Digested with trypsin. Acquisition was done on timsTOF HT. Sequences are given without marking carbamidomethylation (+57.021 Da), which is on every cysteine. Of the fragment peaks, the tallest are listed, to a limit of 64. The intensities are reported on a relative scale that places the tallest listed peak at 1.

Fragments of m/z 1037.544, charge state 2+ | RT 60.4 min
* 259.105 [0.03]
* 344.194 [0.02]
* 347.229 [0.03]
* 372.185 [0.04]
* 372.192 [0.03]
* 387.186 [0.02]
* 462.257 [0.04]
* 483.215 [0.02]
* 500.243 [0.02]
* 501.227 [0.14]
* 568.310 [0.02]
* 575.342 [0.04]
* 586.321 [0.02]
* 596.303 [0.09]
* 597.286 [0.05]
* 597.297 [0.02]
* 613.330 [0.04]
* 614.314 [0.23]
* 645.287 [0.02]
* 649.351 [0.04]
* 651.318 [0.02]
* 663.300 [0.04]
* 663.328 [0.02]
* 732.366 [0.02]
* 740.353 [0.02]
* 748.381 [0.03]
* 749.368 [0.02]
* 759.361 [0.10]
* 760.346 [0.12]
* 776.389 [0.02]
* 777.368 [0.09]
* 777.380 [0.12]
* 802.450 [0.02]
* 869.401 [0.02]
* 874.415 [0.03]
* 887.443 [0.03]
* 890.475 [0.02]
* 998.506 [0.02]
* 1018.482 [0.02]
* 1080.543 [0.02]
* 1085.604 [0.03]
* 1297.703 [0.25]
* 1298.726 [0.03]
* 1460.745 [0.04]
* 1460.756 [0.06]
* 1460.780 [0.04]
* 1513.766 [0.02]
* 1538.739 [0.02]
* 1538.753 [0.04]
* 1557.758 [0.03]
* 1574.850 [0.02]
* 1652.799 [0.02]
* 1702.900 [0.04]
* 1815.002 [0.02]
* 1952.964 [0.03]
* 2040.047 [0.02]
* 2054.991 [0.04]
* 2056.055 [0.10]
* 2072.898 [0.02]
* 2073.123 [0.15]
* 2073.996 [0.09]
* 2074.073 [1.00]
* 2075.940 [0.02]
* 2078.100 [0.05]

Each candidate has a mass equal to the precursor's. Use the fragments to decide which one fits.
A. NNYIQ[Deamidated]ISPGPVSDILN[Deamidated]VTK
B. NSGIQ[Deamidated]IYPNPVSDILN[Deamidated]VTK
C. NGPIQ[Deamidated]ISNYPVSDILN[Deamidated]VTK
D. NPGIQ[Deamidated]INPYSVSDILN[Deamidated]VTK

Candidate B. b and y ion matches: 4 for A, 14 for B, 4 for C and 5 for D.

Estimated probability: 0.95
Peak annotations:
259.11 → b3
344.19 → a4
347.23 → y3
372.19 → b4
387.19 → internal SGIQ[Deamidated]
462.26 → y4
483.22 → b5-H2O
501.23 → b5
575.34 → y5
586.32 → a6
596.30 → b6-H2O
597.29 → b6-NH3
614.31 → b6
649.35 → y12++
759.36 → b7-H2O
760.35 → b7-NH3
777.38 → b7
874.42 → b8
890.48 → y8
1297.70 → y12
1460.76 → y13
1702.90 → y15
2074.07 → p